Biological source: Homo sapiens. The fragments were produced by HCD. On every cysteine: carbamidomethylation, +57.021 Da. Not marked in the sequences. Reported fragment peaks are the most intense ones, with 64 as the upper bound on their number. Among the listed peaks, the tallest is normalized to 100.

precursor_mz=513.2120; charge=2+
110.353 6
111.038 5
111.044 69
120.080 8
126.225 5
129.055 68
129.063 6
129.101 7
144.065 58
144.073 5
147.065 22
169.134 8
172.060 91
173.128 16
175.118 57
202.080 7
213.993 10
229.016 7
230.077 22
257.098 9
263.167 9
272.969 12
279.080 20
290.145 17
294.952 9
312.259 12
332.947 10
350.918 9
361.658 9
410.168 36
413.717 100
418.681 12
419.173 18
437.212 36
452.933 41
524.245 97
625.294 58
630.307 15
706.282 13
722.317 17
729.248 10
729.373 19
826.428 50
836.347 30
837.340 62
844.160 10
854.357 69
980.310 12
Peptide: [+42.0106]-EDNTSFDR (0.99)
Modified residues: acetylation on the N-terminus; Chemical formula: C41H60N12O19; Calculated mass: 1024.4098 Da; Precursor error: -0.3 ppm; Protein match: Src-like-adapter (SLA, Q13239); Precursor neutral mass: 1024.409 Da; Order not shown by the fragments: D2-N3
Peak labels: 120.080 is imm. F | 144.065 is a1 | 172.060 is b1 | 175.118 is y1 | 202.080 is internal-DN-CO | 230.077 is internal-DN | 290.145 is y2 | 361.658 is y6-NH3++ | 418.681 is y7-H2O++ | 419.173 is y7-NH3++ | 437.212 is y3 | 524.245 is y4 | 625.294 is y5 | 836.347 is y7-H2O | 837.340 is y7-NH3 | 854.357 is y7